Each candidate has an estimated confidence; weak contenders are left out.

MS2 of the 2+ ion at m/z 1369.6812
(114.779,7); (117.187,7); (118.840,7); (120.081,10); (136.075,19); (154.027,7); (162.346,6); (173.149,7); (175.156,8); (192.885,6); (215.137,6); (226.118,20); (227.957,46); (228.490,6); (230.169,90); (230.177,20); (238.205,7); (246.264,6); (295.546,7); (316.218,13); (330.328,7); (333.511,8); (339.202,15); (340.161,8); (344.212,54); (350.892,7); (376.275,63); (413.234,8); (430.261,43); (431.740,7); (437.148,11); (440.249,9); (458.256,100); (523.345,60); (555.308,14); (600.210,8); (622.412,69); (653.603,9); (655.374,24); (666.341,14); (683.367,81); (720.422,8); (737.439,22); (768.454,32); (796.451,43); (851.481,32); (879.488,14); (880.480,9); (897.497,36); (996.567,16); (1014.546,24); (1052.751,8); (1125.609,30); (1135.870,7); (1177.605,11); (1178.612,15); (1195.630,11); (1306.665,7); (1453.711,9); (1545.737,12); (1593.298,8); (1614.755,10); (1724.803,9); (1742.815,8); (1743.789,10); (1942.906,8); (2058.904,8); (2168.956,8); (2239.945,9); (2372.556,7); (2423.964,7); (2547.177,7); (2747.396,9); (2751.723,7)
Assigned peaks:
- 376.28: y1
- 523.35: y2
- 622.41: y3
- 737.44: y4
- 851.48: y5
- 1014.55: y6
- 1177.61: y7
- 1453.71: y9
- 1942.91: y13
- 344.21: b1
- 458.26: b2
- 555.31: b3
- 683.37: b4
- 796.45: b5
- 897.50: b6
- 996.57: b7
- 1125.61: b8
- 1724.80: b12
- 440.25: b2-H2O
- 666.34: b4-NH3
- 879.49: b6-H2O
- 880.48: b6-NH3
- 316.22: a1
- 430.26: a2
- 655.37: a4
- 768.45: a5
- 215.14: internal LT
- 226.12: internal PQ
- 339.20: internal PQL
- 340.16: internal NPQ
- 437.15: internal EC(+57.02)F
- 600.21: internal C(+57.02)FEY
- 120.08: immonium F
- 136.08: immonium Y
- 230.17: tag ion
- 1178.61: y7 iso1
Potential peptides:
1. (+229.16)-NNPQLTVEC(+57.02)FEYYNDVFK(+229.16) (confidence 99%)
Chemical formula: C119[13C]8H186N26[15N]2O37S
Theoretical neutral mass: 2737.3463 Da
Share of listed intensity explained: 75%
Bonds covered: 16 of 17
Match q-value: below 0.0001
Species: Drosophila melanogaster

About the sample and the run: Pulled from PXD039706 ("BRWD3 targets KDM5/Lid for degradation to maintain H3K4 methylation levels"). Species sampled: Drosophila melanogaster. Sample details: material: embryos; time: 18-24 h after egg laying; extract: anti-HA immunoprecipitation; mixed conditions: BRWD3-HA IP and Oregon-R control IP, 3 replicates each. Enzymatic digestion was performed using trypsin. For these measurements the instrument was Orbitrap Fusion and fragmentation was done by HCD.